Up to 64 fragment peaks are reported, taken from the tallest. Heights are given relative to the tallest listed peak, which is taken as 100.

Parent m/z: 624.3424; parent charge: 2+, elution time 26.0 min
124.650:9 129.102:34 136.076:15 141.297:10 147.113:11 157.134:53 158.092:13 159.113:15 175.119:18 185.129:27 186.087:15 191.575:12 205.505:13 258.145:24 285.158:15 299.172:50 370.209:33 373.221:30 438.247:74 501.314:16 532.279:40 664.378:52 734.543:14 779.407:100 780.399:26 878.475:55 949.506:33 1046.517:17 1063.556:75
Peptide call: AINAVDYKPTR
Chance of being right: 99%
Modified residues: none
Chemical formula: C55H90N16O17
Theoretical neutral mass: 1246.6670 Da
Explained intensity: 73%
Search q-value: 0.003
Order not fixed by the main ion series: A1-I2, P9-T10
Interpreted peaks:
136.076 → imm. Y
157.134 → a2+
158.092 → y1-NH3+
175.119 → y1+
185.129 → b2+
186.087 → internal NA
285.158 → internal NAV
299.172 → b3+
370.209 → b4+
373.221 → y3+
501.314 → y4+
532.279 → y9++
664.378 → y5+
779.407 → y6+
878.475 → y7+
949.506 → y8+
1046.517 → y9-NH3+
1063.556 → y9+

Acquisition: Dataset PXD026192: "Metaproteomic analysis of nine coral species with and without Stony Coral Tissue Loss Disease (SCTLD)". Sample conditions: organism: Pseudodiploria strigosa; material: coral nubbin (tissue with skeleton). Protease for the digest: trypsin. Tandem mass spectra were obtained on Orbitrap Fusion Lumos.